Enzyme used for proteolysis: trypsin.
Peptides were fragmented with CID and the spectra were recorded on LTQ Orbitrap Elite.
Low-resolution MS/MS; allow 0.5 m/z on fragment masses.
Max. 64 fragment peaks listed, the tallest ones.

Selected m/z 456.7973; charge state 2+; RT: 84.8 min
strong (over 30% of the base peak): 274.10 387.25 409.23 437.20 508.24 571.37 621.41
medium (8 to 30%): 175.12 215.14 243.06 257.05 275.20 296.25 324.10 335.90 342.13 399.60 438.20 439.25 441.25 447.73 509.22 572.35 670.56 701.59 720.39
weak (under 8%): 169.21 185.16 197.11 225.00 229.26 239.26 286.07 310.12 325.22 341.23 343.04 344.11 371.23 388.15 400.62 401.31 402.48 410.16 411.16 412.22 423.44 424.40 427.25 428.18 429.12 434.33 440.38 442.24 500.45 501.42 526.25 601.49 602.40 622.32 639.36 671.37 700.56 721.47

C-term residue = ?
Arginine, written R.

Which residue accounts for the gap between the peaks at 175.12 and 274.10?
The residue mass of valine (V) is 99.07, which matches the gap of 98.98.

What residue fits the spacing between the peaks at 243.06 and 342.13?
Delta = 99.07; match: valine (V) (residue mass 99.07).

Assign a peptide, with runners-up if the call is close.
#1 ELVIALVR, probability 99%

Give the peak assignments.
274.10 [y2], 437.20 [b4-18], 571.37 [y5], 387.25 [y3], 508.24 [b5-18], 621.41 [b6-18], 324.10 [b3-18], 670.56 [y6], 720.39 [b7-18], 175.12 [y1], 342.13 [b3], 438.20 [b4-18 iso1], 335.90 [y6^2], 447.73 [precursor-18^2], 441.25 [y4-17], 243.06 [b2], 509.22 [b5-18 iso1], 572.35 [y5 iso1], 257.05 [y2-17], 215.14 [a2], 622.32 [b6-18 iso1], 388.15 [y3 iso1], 225.00 [b2-18], 671.37 [y6 iso1], 526.25 [b5], 721.47 [b7-18 iso1], 639.36 [b6], 442.24 [y4-17 iso1]

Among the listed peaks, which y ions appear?
y1, y2, y3, y5 and y6.

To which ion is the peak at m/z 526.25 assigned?
That's b5 at m/z 526.25, in other words the first 5 residues (ELVIA), charge 1+.

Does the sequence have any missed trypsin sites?
Count: 0.

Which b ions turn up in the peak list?
b2, b3, b5 and b6.